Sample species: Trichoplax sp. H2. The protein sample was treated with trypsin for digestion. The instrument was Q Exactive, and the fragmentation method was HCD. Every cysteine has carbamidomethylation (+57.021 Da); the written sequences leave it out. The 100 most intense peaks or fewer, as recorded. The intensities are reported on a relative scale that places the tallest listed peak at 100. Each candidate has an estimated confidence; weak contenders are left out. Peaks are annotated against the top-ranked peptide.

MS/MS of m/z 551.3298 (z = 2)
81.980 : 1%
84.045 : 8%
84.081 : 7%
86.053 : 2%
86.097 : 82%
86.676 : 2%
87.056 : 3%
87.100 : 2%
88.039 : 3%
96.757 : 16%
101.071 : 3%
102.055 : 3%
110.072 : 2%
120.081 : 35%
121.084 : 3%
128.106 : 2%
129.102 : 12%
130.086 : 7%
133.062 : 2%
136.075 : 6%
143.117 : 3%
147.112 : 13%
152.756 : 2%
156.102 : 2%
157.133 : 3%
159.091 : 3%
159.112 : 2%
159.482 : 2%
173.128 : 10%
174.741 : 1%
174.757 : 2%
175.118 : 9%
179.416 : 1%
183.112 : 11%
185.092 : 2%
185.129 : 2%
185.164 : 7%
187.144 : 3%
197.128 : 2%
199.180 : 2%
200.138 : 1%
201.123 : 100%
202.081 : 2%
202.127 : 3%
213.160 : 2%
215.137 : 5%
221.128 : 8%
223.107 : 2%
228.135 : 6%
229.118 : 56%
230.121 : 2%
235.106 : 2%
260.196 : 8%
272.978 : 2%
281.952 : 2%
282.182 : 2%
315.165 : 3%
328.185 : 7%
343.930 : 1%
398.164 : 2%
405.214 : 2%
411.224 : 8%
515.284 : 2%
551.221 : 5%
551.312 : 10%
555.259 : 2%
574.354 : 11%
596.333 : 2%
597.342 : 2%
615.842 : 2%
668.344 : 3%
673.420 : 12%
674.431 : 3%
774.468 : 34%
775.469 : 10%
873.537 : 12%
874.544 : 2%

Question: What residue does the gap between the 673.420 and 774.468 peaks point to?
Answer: That is a gap of 101.048, so it matches threonine (T) (residue mass 101.048).

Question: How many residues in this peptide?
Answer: Residues: 10.

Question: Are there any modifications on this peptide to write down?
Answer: No modifications to list.

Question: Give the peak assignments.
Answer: y(1) +K (147.112), y(2) +L (260.196), y(5) +SNI (574.354), y(6) +V (673.420), y(7) +T (774.468), y(8) +V (873.537), b(2) +DL (229.118), b(3) +V (328.185), y(1)-H2O (129.102), y(1)-NH3 (130.086), b(4)-H2O (411.224), a(1) (88.039), a(2) (201.123), int LV-CO (185.164), int NI-CO (200.138), int SN (202.081), int LV (213.160), int NI (228.135), int SNI (315.165), immonium K-NH3 (84.081), immonium L/I (86.097), immonium N (87.056), immonium L/I iso1 (87.100), a(2) iso1 (202.127), b(2) iso1 (230.121), y(7) iso1 (775.469), y(8) iso1 (874.544)

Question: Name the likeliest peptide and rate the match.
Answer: DLVTVSNILK
Conf.: very strong, 99%

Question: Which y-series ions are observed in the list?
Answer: y1, y2, y5, y6, y7 and y8.

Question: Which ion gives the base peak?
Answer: m/z 201.123: a(2), the first 2 residues (DL), charge 1+, minus CO.

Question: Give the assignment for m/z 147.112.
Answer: At m/z 147.112 the ion is y(1), which denotes the last residue (K), charge 1+.

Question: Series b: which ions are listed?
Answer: b2 and b3.